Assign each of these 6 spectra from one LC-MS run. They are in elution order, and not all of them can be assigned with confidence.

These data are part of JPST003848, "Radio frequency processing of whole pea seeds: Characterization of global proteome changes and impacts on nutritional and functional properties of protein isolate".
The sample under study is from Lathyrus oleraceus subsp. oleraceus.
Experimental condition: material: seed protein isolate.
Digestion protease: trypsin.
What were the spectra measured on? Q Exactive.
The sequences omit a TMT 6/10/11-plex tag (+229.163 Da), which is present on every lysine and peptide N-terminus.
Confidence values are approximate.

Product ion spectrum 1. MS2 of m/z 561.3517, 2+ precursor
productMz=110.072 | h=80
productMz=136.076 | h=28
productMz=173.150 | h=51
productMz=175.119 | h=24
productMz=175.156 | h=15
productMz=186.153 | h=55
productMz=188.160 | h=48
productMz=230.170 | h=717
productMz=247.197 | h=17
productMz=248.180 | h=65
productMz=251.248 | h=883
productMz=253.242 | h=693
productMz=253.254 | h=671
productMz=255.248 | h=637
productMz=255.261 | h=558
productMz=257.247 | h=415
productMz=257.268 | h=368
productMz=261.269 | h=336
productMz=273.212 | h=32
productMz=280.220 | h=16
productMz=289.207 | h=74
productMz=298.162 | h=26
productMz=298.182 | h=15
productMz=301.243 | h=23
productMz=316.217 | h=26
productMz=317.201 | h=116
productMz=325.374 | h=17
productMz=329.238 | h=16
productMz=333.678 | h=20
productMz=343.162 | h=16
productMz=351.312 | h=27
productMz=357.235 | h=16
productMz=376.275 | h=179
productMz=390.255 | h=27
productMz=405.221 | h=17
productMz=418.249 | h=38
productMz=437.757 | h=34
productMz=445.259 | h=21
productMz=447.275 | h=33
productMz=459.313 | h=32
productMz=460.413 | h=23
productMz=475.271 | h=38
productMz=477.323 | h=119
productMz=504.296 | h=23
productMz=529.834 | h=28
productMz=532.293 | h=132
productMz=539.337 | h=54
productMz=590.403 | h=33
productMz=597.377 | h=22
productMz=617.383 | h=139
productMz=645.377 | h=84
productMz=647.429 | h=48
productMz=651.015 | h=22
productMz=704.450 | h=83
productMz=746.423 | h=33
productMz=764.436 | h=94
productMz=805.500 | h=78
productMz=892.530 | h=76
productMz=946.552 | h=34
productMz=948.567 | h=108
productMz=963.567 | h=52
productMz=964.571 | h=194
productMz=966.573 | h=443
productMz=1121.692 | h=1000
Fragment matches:
ion	m/z
y1 +K	376.275
y2 +T	477.323
y3 +L	590.403
y4 +G	647.429
y5 +G	704.450
y6 +T	805.500
b1 +S	317.201
b2 +T	418.249
b3 +G	475.271
b4 +G	532.293
b5 +L	645.377
b6 +T	746.423
y2-H2O	459.313
a1	289.207
a2	390.255
a3	447.275
a4	504.296
a5	617.383
parent	1121.692
cleaved tag	230.170
Best match: STGGLTK
Assignment confidence: 85%
Lower-ranked matches: other (15%)
Calculated monoisotopic mass: 1120.6858 Da
Explained intensity: 32%
Cleavages seen: 6 of 6
Observed mass: 1120.689 Da

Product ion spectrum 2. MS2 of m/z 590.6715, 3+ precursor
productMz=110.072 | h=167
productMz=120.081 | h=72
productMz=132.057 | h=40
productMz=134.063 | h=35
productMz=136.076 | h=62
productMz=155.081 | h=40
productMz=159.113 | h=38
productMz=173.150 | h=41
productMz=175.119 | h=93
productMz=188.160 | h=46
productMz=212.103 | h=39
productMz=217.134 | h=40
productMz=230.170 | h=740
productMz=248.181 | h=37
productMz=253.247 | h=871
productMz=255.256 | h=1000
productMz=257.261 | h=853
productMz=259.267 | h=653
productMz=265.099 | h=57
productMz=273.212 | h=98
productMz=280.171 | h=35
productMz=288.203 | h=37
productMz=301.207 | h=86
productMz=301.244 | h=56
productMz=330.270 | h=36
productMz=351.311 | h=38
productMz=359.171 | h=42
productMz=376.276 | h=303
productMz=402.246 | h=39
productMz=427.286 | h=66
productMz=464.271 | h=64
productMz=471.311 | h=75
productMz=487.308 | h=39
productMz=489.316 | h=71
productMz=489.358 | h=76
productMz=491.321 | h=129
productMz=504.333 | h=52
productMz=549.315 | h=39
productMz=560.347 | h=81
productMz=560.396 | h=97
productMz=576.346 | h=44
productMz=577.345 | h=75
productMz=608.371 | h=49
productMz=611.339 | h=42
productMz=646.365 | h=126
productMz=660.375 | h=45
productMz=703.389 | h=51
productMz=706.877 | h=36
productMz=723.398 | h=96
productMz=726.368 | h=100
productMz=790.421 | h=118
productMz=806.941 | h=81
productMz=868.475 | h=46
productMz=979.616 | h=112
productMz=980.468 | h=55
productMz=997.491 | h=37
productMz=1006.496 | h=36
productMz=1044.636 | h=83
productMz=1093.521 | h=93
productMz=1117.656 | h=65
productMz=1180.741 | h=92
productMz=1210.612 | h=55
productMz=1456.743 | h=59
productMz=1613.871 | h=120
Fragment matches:
ion	m/z
y1 +K	376.276
y2 +L	489.358
y3 +A	560.396
y7	1044.636
b1 +A	301.207
b2 +Y	464.271
b3 +F	611.339
b4 +D	726.368
b6 +RD	997.491
b8 +NV	1210.612
b6-NH3	980.468
b7-H2O	1093.521
a1	273.212
imm F	120.081
imm Y	136.076
cleaved tag	230.170
Best match: AYFDRDNVALK
Assignment confidence: 99%
Lower-ranked matches: none
Calculated monoisotopic mass: 1768.9878 Da
Explained intensity: 25%
Cleavages seen: 8 of 10
Observed mass: 1768.993 Da

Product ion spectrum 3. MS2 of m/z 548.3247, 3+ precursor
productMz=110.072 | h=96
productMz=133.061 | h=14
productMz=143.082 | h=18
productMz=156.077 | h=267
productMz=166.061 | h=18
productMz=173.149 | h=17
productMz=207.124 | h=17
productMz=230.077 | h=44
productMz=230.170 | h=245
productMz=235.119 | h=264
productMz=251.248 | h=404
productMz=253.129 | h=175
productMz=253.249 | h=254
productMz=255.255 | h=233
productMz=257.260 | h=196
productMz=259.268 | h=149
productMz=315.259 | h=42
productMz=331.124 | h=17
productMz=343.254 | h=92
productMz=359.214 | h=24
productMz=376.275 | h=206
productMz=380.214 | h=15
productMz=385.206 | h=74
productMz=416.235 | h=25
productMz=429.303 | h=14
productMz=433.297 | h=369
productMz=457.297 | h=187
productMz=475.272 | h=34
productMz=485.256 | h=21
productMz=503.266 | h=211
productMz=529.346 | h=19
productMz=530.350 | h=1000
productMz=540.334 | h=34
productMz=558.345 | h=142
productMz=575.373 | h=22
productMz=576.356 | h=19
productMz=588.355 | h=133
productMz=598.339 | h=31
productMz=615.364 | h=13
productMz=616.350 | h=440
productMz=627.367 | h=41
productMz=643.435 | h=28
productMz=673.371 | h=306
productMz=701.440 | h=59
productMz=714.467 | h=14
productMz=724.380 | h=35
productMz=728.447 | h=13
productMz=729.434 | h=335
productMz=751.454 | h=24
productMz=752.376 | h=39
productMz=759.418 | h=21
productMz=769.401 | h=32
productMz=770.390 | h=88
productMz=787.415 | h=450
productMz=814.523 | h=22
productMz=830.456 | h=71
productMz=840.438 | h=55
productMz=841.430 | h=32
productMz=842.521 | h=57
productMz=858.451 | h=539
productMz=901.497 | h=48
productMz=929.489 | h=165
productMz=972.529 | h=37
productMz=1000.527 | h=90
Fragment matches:
ion	m/z
y1 +K	376.275
y2 +G	433.297
y3 +P	530.350
y4 +L	643.435
y5 +A	714.467
b1 +L	343.254
b2 +N	457.297
b3 +T	558.345
b4 +N(+0.98)	673.371
b5 +N	787.415
b6 +A	858.451
b7 +A	929.489
b8 +A	1000.527
b3-H2O	540.334
b5-H2O	769.401
b5-NH3	770.390
b6-H2O	840.438
b6-NH3	841.430
a1	315.259
a2	429.303
a5	759.418
a6	830.456
a7	901.497
a8	972.529
int. AA	143.082
int. N(+0.98)N	230.077
int. NTN(+0.98)	331.124
cleaved tag	230.170
Best match: LNTN(+0.98)NAAALPGK
Assignment confidence: 95%
Lower-ranked matches: none
Calculated monoisotopic mass: 1641.9456 Da
Explained intensity: 53%
Cleavages seen: 11 of 11
Observed mass: 1641.952 Da

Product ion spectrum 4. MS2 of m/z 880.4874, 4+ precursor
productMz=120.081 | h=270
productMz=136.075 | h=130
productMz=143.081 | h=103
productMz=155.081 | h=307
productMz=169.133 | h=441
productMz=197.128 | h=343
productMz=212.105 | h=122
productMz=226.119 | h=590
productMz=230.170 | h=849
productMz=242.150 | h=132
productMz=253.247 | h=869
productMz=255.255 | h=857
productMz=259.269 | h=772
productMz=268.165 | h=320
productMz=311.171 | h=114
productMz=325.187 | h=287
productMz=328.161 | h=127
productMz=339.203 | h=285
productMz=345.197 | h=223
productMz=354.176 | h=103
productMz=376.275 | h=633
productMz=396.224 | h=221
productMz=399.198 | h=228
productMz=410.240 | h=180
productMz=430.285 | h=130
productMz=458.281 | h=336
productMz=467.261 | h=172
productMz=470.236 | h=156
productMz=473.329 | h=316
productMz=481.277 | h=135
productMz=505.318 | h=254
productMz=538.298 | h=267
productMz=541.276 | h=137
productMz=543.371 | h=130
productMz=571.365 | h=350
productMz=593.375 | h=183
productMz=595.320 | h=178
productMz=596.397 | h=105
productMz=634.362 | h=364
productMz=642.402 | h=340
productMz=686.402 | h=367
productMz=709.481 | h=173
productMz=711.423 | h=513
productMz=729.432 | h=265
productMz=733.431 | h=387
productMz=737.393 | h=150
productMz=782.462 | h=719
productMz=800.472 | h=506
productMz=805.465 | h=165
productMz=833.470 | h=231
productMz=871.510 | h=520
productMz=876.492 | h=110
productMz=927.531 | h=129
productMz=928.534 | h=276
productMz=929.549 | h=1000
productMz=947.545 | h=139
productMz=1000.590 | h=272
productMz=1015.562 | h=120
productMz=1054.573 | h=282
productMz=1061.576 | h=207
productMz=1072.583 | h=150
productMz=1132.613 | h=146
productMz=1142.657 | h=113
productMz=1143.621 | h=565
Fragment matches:
ion	m/z
y1 +K	376.275
y2 +E	505.318
y3 +E	634.362
y4 +V	733.431
y6 +PV	929.549
y7 +A	1000.590
y9 +AA	1142.657
b1 +D	345.197
b2 +L	458.281
b3 +I	571.365
b4 +A	642.402
b5 +S	729.432
b5-H2O	711.423
a2	430.285
a3	543.371
int. GAP	226.119
int. AVA	242.150
int. APV	268.165
int. AAAP	311.171
int. PGAV	325.187
int. AAPV	339.203
int. PGAVA	396.224
int. PVAAA	410.240
int. PGAVAA	467.261
cleaved tag	230.170
Best match: DLIASVAGSGAPGAVAAAPVAAAGGAAAAAPVVEEK at M+3
Assignment confidence: 85%
Lower-ranked matches: DLIASAVGSGAPGAVAAAPVAAAGGAAAAAPVVEEK at M+3 (5%)
The peaks leave doubt about the order of one residue pair.
Calculated monoisotopic mass: 3514.9401 Da
Explained intensity: 43%
Cleavages seen: 12 of 35
Observed mass: 3517.920 Da (M+3 peak)

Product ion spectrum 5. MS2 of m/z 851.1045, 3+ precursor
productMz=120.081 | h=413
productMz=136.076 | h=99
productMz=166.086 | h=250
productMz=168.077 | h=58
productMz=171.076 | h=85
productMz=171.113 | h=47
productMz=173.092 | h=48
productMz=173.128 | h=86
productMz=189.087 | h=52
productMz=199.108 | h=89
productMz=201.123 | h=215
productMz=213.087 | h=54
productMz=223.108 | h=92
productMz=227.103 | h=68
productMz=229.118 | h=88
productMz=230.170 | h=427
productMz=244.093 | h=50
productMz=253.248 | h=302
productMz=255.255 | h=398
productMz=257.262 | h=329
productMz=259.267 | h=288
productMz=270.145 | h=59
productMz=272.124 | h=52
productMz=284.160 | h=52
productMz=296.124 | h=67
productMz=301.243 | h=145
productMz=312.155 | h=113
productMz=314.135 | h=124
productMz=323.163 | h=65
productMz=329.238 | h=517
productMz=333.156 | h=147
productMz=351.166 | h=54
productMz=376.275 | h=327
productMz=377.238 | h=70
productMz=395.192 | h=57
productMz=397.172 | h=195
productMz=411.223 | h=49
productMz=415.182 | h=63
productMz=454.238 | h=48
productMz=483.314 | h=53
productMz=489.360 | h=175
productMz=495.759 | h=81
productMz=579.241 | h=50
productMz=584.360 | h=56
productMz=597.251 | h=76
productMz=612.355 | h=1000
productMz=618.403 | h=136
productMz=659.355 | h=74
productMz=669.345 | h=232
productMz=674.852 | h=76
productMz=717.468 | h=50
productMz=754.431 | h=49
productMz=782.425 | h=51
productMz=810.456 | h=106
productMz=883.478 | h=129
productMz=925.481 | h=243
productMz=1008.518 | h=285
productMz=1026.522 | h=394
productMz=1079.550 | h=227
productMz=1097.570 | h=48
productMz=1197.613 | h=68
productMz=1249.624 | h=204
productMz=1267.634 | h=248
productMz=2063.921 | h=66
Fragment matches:
ion	m/z
y1 +F	166.086
y2 +G	223.108
y3 +Q	351.166
b1 +V	329.238
b3 +PG	483.314
b4 +E	612.355
b6 +PT	810.456
b7 +D	925.481
b8 +T	1026.522
b9 +A	1097.570
y3-H2O	333.156
y12-NH3	1249.624
b8-H2O	1008.518
b9-H2O	1079.550
b11-H2O	1267.634
a1	301.243
a4	584.360
int. TS-H2O	171.076
int. PT-CO	171.113
int. TA	173.092
int. TV-CO	173.128
int. TS	189.087
int. PT	199.108
int. TV	201.123
int. EP	227.103
int. VE	229.118
int. PTD-H2O	296.124
int. PTD	314.135
int. PTDT	415.182
int. PGEPTD	597.251
imm F	120.081
cleaved tag	230.170
Best match: VPGEPTDTATSVVETVTSTVQGF
Assignment confidence: 90%
Lower-ranked matches: none
Calculated monoisotopic mass: 2550.2904 Da
Explained intensity: 61%
Cleavages seen: 10 of 22
Observed mass: 2550.292 Da

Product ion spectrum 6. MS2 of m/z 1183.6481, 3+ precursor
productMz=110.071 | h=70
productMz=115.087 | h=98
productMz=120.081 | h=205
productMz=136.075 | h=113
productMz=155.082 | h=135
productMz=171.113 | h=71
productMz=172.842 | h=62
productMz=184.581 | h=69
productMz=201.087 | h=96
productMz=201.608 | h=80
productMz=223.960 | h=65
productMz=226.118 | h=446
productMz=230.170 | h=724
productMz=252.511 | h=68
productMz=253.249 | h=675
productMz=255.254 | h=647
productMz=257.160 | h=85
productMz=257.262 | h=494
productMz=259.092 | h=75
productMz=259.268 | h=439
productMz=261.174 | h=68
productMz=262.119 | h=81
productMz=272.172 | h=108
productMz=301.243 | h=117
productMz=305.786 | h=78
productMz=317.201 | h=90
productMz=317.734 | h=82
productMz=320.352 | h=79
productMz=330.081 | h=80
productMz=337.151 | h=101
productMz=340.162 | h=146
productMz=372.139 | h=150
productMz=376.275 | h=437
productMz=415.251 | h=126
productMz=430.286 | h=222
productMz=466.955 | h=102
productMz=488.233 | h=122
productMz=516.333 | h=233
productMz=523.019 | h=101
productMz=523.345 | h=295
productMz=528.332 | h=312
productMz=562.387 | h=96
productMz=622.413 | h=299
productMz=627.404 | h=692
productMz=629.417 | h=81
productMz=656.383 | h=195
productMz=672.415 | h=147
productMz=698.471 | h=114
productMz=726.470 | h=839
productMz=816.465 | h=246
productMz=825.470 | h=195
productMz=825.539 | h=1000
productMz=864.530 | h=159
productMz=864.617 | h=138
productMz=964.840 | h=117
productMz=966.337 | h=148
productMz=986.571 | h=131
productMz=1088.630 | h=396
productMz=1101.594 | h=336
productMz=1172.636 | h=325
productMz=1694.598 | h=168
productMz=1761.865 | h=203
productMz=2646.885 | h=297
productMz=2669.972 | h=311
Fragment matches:
ion	m/z
y1 +K	376.275
b1 +S	317.201
b2 +L	430.286
b4 +LE	672.415
b6 +SG	816.465
b8 +LG	986.571
b9 +D	1101.594
b10 +A	1172.636
y3-CH4SO	516.333
y4-CH4SO	629.417
y8-CH4SO	1088.630
imm F	120.081
cleaved tag	230.170
Best match: SLLESGLGDAIVGGGLEDELLQPQFSIGM(+15.99)K at M+1
Assignment confidence: 75%
Lower-ranked matches: SLLESGLGDAIVGGGLEDELLQP(+15.99)QFSIGMK at M+1 (5%); other (20%)
Same sequence; the site is what is uncertain.
Observed mass: 3547.922 Da (M+1 peak)